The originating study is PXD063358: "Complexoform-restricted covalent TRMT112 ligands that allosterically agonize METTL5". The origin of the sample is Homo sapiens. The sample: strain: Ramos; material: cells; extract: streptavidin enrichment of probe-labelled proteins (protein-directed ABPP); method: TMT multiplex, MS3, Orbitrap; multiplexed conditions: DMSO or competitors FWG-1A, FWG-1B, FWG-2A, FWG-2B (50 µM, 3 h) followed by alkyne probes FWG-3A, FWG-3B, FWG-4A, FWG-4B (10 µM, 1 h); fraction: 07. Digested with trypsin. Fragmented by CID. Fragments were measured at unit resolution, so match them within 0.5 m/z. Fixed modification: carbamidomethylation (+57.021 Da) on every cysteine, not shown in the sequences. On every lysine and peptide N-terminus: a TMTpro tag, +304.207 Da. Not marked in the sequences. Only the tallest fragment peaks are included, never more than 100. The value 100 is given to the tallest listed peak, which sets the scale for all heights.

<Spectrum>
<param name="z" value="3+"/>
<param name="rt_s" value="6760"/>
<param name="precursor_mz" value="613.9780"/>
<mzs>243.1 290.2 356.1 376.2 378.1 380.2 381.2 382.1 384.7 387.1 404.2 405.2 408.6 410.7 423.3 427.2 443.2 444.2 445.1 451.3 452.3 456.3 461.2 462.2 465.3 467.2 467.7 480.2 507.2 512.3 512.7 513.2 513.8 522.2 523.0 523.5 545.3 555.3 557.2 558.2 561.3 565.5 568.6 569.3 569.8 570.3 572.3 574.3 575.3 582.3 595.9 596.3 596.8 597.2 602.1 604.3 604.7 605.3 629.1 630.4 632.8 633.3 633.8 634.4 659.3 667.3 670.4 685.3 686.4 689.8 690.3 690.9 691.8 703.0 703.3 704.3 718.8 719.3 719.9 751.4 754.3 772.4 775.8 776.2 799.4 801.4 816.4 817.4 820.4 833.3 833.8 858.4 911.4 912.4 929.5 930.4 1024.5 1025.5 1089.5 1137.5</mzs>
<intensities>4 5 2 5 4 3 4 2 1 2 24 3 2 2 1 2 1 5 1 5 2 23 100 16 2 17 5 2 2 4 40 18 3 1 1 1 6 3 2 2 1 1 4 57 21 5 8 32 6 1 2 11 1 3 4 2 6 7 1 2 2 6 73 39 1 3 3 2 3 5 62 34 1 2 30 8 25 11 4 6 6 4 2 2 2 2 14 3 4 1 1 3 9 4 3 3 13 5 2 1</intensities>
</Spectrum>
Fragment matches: 290.2 y_2; 404.2 y_3; 461.2 y_4; 574.3 y_5; 703.3 y_6; 816.4 y_7; 929.5 y_8; 465.3 y_8^2+; 545.3 y_9^2+; 667.3 y_11^2+; 604.3 b_3; 751.4 b_4; 911.4 b_5; 1024.5 b_6; 512.7 b_6^2+; 569.3 b_7^2+; 633.8 b_8^2+; 690.3 b_9^2+; 718.8 b_10^2+; 444.2 y_4-17; 557.2 y_5-17; 685.3 y_6-18; 799.4 y_7-17; 456.3 y_8-18^2+ or b_5^2+; 405.2 y_3 isotope; 445.1 y_4-17 isotope; 462.2 y_4 isotope; 575.3 y_5 isotope; 704.3 y_6 isotope; 817.4 y_7 isotope; 912.4 b_5 isotope; 1025.5 b_6 isotope
Leading candidate: SDPFCLLELGNDR (prob. 99%)
PTMs: only the fixed ones; Chemical formula: C73[13C]7H127N19[15N]2O26S; Mass error: -1.9 ppm; Matched intensity: 64%; Bond coverage: 10 of 12; From protein: Multiple C2 and transmembrane domain-containing protein 2 (MCTP2, Q6DN12); Position in protein: 530-542; Neutral mass: 1838.912 Da